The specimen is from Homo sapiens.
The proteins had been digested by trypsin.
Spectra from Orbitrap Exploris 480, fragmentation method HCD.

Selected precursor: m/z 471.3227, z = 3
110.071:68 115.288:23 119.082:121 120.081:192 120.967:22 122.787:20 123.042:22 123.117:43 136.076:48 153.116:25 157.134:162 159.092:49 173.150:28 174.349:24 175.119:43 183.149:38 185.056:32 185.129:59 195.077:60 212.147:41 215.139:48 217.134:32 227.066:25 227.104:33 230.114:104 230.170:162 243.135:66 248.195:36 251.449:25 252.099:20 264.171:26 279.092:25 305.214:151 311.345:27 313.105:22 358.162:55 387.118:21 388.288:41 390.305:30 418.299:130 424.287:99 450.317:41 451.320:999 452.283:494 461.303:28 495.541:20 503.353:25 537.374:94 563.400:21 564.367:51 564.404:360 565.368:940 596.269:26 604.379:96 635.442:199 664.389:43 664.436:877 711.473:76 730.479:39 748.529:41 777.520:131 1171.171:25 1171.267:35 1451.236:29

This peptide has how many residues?
Residue count: 7.

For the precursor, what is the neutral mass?
It comes to 1410.946 Da, via (m/z − 1.00728) × 3.

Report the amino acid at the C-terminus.
The residue is lysine (K).

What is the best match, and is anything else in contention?
[TMTpro]-FLVIALK[TMTpro]
Confidence: 98%

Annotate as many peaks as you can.
120.081 = immonium F; 157.134 = int IA-CO; 185.129 = int IA; 305.214 = tag ion; 424.287 = a1; 451.320 = y1; 452.283 = b1; 537.374 = a2; 564.404 = y2; 565.368 = b2; 635.442 = y3; 664.436 = b3; 748.529 = y4; 777.520 = b4

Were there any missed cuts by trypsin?
The peptide contains none.